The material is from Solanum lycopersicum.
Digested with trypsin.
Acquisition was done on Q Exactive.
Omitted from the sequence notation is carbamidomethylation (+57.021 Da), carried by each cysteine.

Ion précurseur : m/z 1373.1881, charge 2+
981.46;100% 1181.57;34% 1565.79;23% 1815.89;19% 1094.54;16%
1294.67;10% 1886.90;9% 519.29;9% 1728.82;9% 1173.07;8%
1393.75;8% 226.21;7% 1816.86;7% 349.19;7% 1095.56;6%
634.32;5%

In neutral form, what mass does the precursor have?
2744.362 Da. Working: subtract the proton mass 1.00728 from the m/z, then multiply by 2.

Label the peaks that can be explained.
  349.19 y3 +SSR
  519.29 y5 +AV
  634.32 y6 +D
  981.46 y9 +PSY
  1094.54 y10 +L
  1181.57 y11 +S
  1294.67 y12 +L
  1393.75 y13 +V
  1565.79 y15 +GD
  1728.82 y16 +Y
  1815.89 y17 +S
  1886.90 y18 +A
  1173.07 y22++

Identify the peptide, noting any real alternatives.
LISSPLTM[+15.9949]ASYGDVLSLPSYDAVSSR
Match confidence: 0.99

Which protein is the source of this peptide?
Uncharacterized protein (LOC101262892, A0A3Q7J3G4), residues 475 to 500.

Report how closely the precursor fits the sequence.
Referenced to the computed m/z of 1373.1862, the error is +1.4 ppm.

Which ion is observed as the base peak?
m/z 981.46 represents y9, namely the last 9 residues (PSYDAVSSR), charge 1+.